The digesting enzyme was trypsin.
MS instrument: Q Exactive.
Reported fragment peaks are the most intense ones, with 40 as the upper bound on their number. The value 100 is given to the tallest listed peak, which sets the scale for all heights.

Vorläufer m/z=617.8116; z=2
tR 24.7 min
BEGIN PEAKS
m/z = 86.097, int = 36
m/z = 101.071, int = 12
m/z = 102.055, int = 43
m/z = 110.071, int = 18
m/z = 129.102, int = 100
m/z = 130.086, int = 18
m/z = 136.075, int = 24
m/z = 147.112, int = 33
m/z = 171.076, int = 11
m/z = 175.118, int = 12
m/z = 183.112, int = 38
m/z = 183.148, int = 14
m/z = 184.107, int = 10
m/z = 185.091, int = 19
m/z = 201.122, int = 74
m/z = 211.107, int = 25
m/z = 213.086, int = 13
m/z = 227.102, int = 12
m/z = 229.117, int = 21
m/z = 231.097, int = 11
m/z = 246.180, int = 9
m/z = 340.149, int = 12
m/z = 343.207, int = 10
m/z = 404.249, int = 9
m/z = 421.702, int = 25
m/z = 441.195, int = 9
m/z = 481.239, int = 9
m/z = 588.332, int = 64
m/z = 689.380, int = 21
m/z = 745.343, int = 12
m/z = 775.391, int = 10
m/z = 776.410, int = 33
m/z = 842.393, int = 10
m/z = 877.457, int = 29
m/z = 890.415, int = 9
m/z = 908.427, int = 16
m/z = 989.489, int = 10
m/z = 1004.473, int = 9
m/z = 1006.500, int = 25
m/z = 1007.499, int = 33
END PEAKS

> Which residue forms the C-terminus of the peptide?
Lysine, i.e. K.

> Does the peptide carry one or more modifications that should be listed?
Modifications to report: none.

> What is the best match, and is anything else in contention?
EVETSTPSSGLK (99%)

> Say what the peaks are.
147.112 y(1), 404.249 y(4), 588.332 y(6), 689.380 y(7), 776.410 y(8), 877.457 y(9), 1006.500 y(10), 229.117 b(2), 129.102 y(1)-H2O, 130.086 y(1)-NH3, 211.107 b(2)-H2O, 340.149 b(3)-H2O, 441.195 b(4)-H2O, 102.055 a(1), 201.122 a(2), 185.091 int(PS), 213.086 int(ET-H2O), 231.097 int(ET), 86.097 imm. L/I
Probable co-eluting peptide: KVVGC(+57.02)SC(+57.02)VVVK/2 at m/z 617.84, with 246.180 y(2), 890.415 b(8), 908.427 y(8), 989.489 b(9), 1007.499 y(9)